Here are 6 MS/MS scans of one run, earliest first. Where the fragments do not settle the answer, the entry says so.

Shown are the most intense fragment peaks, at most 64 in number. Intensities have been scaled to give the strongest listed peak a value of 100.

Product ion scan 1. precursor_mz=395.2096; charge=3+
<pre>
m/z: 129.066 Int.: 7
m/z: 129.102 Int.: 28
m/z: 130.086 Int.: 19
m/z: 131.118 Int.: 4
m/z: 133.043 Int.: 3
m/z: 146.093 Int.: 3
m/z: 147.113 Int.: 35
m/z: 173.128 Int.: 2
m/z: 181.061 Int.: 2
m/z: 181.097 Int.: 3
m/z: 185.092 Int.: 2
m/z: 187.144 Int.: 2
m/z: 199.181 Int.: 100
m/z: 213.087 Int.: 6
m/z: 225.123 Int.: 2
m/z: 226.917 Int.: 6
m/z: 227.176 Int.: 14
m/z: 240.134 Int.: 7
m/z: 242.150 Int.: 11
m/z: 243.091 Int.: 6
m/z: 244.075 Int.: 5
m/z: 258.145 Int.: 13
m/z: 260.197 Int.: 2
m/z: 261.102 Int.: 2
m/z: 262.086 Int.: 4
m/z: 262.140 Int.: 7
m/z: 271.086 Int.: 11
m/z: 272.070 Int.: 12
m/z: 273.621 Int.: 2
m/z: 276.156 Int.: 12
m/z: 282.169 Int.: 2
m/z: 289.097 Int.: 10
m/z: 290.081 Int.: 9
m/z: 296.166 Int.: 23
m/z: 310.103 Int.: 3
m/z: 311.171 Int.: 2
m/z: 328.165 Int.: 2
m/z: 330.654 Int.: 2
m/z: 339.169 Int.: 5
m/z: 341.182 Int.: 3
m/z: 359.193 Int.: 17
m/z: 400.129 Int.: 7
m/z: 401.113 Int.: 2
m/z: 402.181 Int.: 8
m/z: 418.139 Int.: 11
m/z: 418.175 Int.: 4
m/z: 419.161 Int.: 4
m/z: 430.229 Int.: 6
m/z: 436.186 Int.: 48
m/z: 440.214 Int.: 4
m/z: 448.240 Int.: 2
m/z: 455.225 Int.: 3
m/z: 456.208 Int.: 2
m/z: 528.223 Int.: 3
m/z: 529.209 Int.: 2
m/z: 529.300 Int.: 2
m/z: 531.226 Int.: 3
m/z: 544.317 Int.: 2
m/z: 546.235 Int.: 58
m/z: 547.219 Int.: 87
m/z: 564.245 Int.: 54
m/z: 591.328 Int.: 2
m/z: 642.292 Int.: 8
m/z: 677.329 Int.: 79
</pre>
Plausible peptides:
1. KHEIM(ox)VAPDK	probable
Fragment ions:
ion	m/z
y1+	147.113
y2+	262.140
y3+	359.193
y4+	430.229
y5+	529.300
b5++	328.165
y1-H2O+	129.102
y1-NH3+	130.086
y3-H2O+	341.182
b5-CH4SO+	591.328

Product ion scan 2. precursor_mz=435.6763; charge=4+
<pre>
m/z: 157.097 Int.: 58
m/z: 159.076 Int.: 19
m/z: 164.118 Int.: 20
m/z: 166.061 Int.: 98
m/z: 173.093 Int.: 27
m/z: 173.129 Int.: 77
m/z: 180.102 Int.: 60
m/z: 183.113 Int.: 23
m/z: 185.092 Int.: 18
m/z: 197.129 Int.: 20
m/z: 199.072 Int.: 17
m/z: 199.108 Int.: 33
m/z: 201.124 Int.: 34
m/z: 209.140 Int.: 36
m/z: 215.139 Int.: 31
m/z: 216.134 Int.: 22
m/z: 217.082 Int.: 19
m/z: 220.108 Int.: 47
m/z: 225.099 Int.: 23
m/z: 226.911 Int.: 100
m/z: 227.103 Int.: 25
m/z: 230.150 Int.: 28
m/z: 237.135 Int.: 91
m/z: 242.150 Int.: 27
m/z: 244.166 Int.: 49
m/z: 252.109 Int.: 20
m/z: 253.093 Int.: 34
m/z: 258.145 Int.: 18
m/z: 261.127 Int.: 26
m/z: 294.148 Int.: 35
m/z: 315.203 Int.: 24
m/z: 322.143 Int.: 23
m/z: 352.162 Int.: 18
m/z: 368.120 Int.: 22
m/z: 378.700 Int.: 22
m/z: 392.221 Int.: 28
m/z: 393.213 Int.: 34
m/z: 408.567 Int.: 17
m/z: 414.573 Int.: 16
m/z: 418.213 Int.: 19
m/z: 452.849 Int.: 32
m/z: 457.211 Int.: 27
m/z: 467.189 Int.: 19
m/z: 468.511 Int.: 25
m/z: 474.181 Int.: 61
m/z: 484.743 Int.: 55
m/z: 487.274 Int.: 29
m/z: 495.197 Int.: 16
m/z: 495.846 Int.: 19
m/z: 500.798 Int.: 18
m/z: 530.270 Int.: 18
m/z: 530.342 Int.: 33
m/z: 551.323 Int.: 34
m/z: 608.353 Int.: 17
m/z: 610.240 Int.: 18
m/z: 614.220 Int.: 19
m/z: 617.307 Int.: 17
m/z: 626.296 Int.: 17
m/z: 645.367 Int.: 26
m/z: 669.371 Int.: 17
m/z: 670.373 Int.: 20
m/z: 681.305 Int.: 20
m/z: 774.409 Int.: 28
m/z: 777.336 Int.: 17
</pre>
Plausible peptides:
1. GVVHDDM(ox)EC(cam)SHYM(ox)K	probable
Fragment ions:
ion	m/z
y2+	294.148
y3+	457.211
y5+	681.305
b2+	157.097
y2-CH4SO+	230.150
y3-CH4SO+	393.213
y4-CH4SO+	530.270
y5-CH4SO+	617.307
y6-CH4SO+	777.336

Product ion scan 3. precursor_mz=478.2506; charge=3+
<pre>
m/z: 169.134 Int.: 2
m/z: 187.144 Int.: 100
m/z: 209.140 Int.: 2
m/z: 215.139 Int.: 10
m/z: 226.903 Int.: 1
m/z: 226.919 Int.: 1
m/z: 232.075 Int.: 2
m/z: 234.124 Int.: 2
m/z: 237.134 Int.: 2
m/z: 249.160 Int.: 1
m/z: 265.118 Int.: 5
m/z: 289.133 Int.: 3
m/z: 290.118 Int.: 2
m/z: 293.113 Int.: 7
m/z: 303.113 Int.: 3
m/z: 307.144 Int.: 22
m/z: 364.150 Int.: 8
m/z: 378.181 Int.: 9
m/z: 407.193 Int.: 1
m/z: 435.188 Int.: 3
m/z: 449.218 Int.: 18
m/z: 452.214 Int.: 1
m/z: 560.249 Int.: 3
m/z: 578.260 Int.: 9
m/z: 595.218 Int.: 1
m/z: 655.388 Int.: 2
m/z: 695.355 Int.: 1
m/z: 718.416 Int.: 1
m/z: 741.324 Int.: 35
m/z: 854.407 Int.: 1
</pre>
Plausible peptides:
1. NFQM(ox)QLGVHSKK	possible
Fragment ions:
ion	m/z
y6+	655.388
a2+	234.124

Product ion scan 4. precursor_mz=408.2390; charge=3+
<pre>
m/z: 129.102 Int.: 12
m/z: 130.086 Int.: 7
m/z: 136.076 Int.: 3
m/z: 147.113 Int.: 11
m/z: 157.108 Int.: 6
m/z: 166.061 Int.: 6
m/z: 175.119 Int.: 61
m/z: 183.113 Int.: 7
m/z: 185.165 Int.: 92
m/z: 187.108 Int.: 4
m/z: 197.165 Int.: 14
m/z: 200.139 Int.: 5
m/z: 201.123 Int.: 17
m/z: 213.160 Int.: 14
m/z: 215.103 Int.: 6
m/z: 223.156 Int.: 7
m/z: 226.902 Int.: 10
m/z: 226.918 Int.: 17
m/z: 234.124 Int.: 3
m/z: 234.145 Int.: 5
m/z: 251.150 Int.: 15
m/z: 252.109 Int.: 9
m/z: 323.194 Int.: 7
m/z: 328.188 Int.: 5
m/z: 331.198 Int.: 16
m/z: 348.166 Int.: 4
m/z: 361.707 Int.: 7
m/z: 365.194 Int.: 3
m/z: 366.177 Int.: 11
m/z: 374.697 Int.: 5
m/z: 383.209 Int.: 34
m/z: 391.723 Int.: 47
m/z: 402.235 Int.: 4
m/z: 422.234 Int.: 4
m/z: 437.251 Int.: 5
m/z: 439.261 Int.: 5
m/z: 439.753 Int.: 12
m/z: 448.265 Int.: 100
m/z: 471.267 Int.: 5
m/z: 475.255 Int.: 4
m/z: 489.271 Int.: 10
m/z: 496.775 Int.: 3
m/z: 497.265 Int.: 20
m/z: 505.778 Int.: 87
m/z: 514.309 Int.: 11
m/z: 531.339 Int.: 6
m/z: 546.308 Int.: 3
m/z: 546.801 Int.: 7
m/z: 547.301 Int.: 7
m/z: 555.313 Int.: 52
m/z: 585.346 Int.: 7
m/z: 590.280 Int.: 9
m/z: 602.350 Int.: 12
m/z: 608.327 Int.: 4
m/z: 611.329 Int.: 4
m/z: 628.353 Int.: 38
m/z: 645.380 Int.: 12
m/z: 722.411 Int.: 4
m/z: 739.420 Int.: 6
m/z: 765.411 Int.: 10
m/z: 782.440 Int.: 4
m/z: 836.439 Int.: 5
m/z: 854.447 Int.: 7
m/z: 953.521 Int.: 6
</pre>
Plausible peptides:
1. IVDLHNSLRR	confident
Fragment ions:
ion	m/z
y1+	175.119
y4+	531.339
y5+	645.380
y5++	323.194
y6+	782.440
y6++	391.723
y7++	448.265
y8++	505.778
y9++	555.313
b2+	213.160
b3+	328.188
y1-H2O+	157.108
y4-NH3+	514.309
y5-NH3+	628.353
y6-NH3+	765.411
y6-NH3++	383.209
y7-H2O++	439.261
y7-NH3++	439.753
y8-H2O++	496.775
y8-NH3++	497.265
y9-H2O++	546.308
y9-NH3++	546.801
a2+	185.165
precursor-H2O+++	402.235
int(SL-H2O)	183.113
int(VD-CO)	187.108
int(SL)	201.123
int(VD)	215.103
int(LH-CO)	223.156
int(LH)	251.150
int(HN)	252.109
int(LHN)	365.194
int(DLH)	366.177
int(NSLR)	471.267
y9-NH3++ isotope	547.301

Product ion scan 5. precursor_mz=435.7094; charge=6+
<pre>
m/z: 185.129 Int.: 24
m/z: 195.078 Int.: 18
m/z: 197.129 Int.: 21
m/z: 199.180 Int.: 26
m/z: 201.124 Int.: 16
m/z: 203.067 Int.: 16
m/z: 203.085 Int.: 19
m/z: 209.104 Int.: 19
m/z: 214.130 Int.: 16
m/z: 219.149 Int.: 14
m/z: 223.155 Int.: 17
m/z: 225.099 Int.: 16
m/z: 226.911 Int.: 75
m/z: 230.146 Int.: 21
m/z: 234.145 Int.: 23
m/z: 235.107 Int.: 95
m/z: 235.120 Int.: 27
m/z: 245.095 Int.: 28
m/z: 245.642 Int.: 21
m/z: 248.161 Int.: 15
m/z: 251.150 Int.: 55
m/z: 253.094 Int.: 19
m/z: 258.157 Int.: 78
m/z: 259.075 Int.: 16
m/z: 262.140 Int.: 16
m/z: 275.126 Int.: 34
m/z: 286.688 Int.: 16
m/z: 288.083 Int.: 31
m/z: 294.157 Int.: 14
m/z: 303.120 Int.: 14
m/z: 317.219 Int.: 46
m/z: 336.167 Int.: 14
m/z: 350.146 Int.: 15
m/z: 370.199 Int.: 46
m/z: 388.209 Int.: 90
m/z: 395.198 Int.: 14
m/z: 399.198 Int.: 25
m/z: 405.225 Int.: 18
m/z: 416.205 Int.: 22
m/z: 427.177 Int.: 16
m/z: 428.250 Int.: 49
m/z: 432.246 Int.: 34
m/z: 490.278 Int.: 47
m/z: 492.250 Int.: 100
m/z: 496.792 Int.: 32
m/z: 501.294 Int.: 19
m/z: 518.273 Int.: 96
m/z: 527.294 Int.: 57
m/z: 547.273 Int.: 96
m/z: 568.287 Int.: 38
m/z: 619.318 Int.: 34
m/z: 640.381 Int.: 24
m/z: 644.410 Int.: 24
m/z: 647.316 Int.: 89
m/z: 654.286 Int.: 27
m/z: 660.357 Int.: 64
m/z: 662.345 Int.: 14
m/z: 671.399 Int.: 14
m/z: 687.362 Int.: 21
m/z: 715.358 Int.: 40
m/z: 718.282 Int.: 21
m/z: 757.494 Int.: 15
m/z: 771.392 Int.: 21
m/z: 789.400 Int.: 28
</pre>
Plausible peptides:
1. IHHLVAIAMAHEM(ox)GHNLGM(ox)DHDK	possible
2. IHHLVAIAM(ox)AHEMGHNLGM(ox)DHDK	unlikely
These differ only in where the modification sits.
Fragment ions (top candidate):
ion	m/z
y2+	262.140
y3+	399.198
y6+	718.282
b2+	251.150
b3+	388.209
b4+	501.294
b6+	671.399
y6-CH4SO+	654.286
b3-H2O+	370.199
a2+	223.155

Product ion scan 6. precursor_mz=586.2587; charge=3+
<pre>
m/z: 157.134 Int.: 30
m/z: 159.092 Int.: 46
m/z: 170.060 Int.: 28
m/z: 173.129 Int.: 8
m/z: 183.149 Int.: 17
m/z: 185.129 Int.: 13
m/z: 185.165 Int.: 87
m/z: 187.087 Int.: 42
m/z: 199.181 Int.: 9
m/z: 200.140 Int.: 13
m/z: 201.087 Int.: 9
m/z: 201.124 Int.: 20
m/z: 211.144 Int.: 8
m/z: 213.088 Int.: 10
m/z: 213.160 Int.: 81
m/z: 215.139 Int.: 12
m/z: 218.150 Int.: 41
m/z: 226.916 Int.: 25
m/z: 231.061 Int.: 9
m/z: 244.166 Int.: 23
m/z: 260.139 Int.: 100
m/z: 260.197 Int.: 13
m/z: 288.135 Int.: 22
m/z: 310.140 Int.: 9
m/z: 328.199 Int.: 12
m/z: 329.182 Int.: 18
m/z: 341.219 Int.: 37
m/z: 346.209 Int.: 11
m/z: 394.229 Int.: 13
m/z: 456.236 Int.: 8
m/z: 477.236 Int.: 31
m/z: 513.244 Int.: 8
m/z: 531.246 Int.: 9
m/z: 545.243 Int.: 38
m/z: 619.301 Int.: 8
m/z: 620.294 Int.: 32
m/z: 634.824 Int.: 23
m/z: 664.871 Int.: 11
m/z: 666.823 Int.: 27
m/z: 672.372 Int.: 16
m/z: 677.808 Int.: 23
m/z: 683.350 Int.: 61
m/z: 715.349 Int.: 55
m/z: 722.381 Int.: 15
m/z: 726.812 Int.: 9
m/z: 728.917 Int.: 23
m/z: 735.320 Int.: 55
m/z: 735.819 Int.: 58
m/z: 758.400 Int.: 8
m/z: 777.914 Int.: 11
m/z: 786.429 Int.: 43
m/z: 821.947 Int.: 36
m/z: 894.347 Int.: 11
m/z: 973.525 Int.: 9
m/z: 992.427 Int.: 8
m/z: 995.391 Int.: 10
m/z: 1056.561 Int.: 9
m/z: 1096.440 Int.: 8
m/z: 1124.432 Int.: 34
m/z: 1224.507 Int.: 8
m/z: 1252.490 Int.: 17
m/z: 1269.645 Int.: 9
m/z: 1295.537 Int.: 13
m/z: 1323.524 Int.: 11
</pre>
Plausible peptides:
1. TWDDAERFC(cam)TEQAK	probable
Fragment ions:
ion	m/z
y2+	218.150
y3+	346.209
y10++	620.294
y11++	677.808
y12++	735.320
b2+	288.135
y2-H2O+	200.140
y2-NH3+	201.124
y3-H2O+	328.199
y3-NH3+	329.182
y12-NH3++	726.812
a2+	260.139
imm. W	159.092
y12++ isotope	735.819

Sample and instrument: The sample was digested using trypsin. Mass spectrometer Orbitrap Exploris 480, fragmentation HCD.